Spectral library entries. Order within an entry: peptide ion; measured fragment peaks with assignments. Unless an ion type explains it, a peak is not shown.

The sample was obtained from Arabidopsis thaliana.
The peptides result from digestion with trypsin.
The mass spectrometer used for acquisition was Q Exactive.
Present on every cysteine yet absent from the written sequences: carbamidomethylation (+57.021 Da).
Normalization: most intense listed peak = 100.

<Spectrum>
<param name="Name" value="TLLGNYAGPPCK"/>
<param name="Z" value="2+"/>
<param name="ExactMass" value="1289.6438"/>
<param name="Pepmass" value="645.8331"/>
<mass_to_charge>129.103 130.087 136.077 143.118 147.114 155.082 171.114 187.145 197.129 215.140 226.120 285.158 307.145 335.136 404.197 482.264 483.241 501.251 558.273 629.309 792.375 906.413 946.409 963.441 1076.526</mass_to_charge>
<height>17.0 4.4 18.6 4.0 12.6 2.7 4.3 100.0 25.2 53.8 2.2 9.6 3.5 3.1 9.2 3.0 2.5 42.1 44.9 33.0 16.9 10.0 3.5 47.4 38.0</height>
<ion>"y1-H2O" "y1-NH3" "immonium Y" "LG-CO internal" "y1" "GP internal" "LG internal" "a2" "b2-H2O" "b2" "AGP internal" "LGN internal" "y2" "GNY internal" "y3" "b5-NH3" "y4-H2O" "y4" "y5" "y6" "y7" "y8" "y9-NH3" "y9" "y10"</ion>
</Spectrum>
Est. probability: 0.99

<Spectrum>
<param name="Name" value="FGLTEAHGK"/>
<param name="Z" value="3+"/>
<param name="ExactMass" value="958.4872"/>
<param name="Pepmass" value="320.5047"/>
<mass_to_charge>120.082 129.103 130.087 143.119 147.114 171.114 177.104 186.125 195.089 204.136 205.099 209.105 323.183 338.148 341.195 397.714 412.234 439.196 523.268 541.277 624.309 642.323</mass_to_charge>
<height>100.0 5.9 2.8 34.4 3.7 5.9 3.2 1.2 3.5 7.4 2.4 5.6 1.6 3.0 10.9 1.1 11.1 4.1 3.7 6.9 1.5 22.6</height>
<ion>"immonium F" "y1-H2O" "y1-NH3" "GL-CO internal" "y1" "GL internal" "a2" "y2-H2O" "HG internal" "y2" "b2" "AH internal" "y3-H2O" "EAH internal" "y3" "y8-H2O++" "y4" "TEAH internal" "y5-H2O" "y5" "y6-H2O" "y6"</ion>
</Spectrum>
Est. probability: 0.99

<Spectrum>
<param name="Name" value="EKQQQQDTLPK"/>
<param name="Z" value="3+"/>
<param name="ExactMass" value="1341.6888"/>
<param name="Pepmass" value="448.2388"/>
<mass_to_charge>129.103 130.087 147.114 226.156 240.138 244.167 248.631 257.126 312.661 345.143 357.251 368.198 385.222 386.210 434.206 458.301 496.255 513.281 555.315 573.327 624.312 684.363 701.391</mass_to_charge>
<height>44.7 10.8 22.7 18.4 16.1 100.0 4.2 5.4 3.2 2.6 9.5 12.6 9.8 2.6 4.1 10.7 14.0 11.6 3.0 19.7 5.4 9.7 6.5</height>
<ion>"y1-H2O" "y1-NH3" "y1" "y2-H2O" "b2-H2O" "y2" "b4-H2O++" "QQ internal" "b5-H2O++" "QDT internal" "y3" "b3-H2O" "KQQ internal" "b3" "b7-H2O++" "y4" "b4-H2O" "KQQQ internal" "y5-H2O" "y5" "b5-H2O" "y6-NH3" "y6"</ion>
</Spectrum>
Est. probability: 0.99